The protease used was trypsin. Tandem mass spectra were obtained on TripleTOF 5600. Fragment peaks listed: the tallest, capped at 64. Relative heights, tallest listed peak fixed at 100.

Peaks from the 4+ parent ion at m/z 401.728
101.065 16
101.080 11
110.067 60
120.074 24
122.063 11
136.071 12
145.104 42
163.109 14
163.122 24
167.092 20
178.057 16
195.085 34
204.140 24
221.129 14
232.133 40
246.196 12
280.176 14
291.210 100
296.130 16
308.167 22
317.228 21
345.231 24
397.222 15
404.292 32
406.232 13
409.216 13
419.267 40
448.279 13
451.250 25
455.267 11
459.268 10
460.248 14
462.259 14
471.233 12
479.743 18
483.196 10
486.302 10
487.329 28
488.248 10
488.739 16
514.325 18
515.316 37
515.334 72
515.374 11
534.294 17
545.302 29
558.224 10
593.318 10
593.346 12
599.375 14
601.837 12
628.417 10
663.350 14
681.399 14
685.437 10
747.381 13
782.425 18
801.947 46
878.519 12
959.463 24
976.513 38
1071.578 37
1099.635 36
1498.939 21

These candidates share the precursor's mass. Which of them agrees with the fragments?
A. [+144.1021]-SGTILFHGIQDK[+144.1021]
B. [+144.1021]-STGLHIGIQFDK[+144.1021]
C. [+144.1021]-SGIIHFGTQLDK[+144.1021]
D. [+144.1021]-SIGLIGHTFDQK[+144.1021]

D. Matched b and y ions stand at 2 for A, 1 for B, 4 for C and 13 for D.

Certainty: 99%
Assigned peaks:
y1: 291.210
a2: 317.228
b2: 345.231
prec-H2O++++: 397.222
y2: 419.267
y6++: 460.248
y7-H2O++: 479.743
b4: 515.334
y3: 534.294
y8++: 545.302
b10++: 593.318
y9++: 601.837
b5: 628.417
y4-H2O: 663.350
b6: 685.437
y5: 782.425
y7-NH3: 959.463
y7: 976.513
y8-H2O: 1071.578